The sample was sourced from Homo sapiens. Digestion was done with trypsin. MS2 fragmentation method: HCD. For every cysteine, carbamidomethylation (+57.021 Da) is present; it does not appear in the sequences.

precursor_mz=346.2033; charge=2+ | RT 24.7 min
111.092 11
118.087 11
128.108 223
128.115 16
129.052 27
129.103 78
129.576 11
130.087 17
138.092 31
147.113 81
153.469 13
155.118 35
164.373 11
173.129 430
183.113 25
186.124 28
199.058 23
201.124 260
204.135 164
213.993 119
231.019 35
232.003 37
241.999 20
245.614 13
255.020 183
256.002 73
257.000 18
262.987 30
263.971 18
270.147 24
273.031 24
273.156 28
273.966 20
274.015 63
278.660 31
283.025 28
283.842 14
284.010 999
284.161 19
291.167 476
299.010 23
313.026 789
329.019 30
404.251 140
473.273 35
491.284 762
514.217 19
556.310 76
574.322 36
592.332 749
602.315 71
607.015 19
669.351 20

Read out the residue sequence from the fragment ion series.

With m/z 346.2033 and charge 2+, the precursor has a neutral mass of 690.392 Da.

Take water plus a proton (19.018) as the start and read the y series from the C-terminus:
y1 147.113: +128.095 = K
y2 204.135: +57.022 = G
y3 291.167: +87.032 = S
y4 404.251: +113.084 = L/I
y5 491.284: +87.033 = S
y6 592.332: +101.048 = T
Delta mass, final y ion to intact peptide (MH+): 99.07 = V

The peptide matched here is VTSLSGK; its mass is calculated as 690.391 Da. Telling L from I takes more than these masses.

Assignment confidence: 98%
Labelled peaks: y1-H2O (129.103), y1-NH3 (130.087), y1 (147.113), a2 (173.129), b2-H2O (183.113), y2-H2O (186.124), b2 (201.124), y2 (204.135), b3-H2O (270.147), y3-H2O (273.156), y3 (291.167), y4 (404.251), y5-H2O (473.273), y5 (491.284), y6-H2O (574.322), y6 (592.332)